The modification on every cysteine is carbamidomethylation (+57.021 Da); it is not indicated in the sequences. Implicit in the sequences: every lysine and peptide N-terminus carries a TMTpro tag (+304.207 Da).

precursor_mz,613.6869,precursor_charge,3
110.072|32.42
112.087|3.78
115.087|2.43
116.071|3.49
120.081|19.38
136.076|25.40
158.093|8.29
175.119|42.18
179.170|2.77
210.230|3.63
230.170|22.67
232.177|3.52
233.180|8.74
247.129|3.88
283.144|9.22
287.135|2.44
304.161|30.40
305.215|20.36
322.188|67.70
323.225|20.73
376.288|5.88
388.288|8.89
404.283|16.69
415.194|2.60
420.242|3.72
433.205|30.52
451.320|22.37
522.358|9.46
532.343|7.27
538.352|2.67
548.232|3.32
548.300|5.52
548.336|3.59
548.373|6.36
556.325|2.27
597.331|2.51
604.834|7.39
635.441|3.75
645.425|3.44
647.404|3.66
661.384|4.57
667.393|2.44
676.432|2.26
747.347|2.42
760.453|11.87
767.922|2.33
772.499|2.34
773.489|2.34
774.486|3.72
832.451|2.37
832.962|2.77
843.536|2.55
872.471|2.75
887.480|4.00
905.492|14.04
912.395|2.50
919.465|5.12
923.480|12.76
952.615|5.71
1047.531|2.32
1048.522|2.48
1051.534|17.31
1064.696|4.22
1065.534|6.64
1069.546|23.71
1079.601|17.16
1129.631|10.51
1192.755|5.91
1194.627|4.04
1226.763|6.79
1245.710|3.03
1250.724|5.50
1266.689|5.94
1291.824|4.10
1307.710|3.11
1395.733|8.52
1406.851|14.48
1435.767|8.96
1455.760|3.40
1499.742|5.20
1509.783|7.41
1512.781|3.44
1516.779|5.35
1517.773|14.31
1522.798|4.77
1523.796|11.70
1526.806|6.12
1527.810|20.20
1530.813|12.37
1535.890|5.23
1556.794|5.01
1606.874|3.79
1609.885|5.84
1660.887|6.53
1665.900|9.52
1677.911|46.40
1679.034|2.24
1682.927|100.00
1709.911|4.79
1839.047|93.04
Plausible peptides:
1. VQIDKVDEER | 99%
Molecular formula: C67[13C]14H137N17[15N]4O26 | Precursor error: -0.3 ppm | Matched intensity: 32% | Backbone bonds with an ion: 9 of 9 | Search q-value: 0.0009 | Protein: Troponin I, cardiac muscle (TNNI3, A0A9F2WJI2) | Observed mass: 1838.039 Da
Peak identities:
1839.047  precursor
175.119  y1
433.205  y3
304.161  y2
305.215  intact tag
1079.601  y6
404.283  b1
1406.851  b7
760.453  b4
1435.767  y9
158.093  y1-NH3
532.343  b2
1192.755  b5
376.288  a1
1535.890  b8
1291.824  b6
1194.627  y7
112.087  immonium R-NH3
647.404  internal-DKV
645.425  b3
548.232  y4
1307.710  y8
415.194  y3-H2O
287.135  y2-NH3

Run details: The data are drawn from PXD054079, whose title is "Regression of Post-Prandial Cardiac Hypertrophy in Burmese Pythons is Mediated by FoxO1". The sample material stems from Python bivittatus. Sample conditions: material: heart ventricle tissue; mixed: pooled feeding timepoints (TMT multiplex). The sample was digested using trypsin. The peptides were measured on Q Exactive HF-X. The software merged each recognised isotope cluster into one peak at charge 1.